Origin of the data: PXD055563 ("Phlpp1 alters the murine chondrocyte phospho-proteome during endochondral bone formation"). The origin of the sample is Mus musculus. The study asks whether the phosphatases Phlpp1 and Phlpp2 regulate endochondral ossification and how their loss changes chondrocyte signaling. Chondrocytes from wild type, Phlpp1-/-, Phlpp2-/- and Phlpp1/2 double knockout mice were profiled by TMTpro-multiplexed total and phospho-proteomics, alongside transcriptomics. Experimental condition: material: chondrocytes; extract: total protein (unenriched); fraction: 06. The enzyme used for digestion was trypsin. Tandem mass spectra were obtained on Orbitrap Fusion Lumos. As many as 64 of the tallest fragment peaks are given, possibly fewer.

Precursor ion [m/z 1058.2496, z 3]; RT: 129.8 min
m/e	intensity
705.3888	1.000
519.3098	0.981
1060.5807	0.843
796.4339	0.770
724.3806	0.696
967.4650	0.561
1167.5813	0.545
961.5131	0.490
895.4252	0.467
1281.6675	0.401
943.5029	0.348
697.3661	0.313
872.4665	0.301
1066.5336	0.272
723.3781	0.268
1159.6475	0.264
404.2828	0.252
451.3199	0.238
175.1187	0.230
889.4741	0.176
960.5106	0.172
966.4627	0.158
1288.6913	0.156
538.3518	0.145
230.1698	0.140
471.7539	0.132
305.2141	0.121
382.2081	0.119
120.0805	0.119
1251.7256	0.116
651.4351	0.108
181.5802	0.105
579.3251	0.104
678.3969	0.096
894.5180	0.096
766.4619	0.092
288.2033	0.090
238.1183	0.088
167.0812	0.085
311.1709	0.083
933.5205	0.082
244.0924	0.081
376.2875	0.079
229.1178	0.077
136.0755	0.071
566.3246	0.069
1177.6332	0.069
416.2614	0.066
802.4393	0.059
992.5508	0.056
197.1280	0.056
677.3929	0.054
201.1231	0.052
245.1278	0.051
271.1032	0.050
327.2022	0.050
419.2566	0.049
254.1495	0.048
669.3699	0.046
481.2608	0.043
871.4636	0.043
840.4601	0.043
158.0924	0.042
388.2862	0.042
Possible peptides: {"(+304.21)-NFMVPVGGAIIAGFNEPFIQDISK(+304.21)": "almost certain, 99%"}
Mods: a TMTpro tag on the N-terminus and a TMTpro tag on K24
Molecular formula: C135[13C]14H232N30[15N]4O39S
Calculated mass: 3171.7288 Da
Explained intensity: 20%
Backbone bonds with an ion: 12 of 23
Order not fixed by the main ion series: P5-V6, G7-A9, I10-E16, P17-I19
Matched peaks: y1 (451.3199), y2 (538.3518), y3 (651.4351), y4 (766.4619), y5 (894.5180), y8 (1251.7256), b1 (419.2566), b2 (566.3246), b3 (697.3661), b4 (796.4339), b6 (992.5508), b9 (1177.6332), a3 (669.3699), PVG internal (254.1495), PVGG internal (311.1709), PVGGA internal (382.2081), imm. F (120.0805), tag ion (305.2141)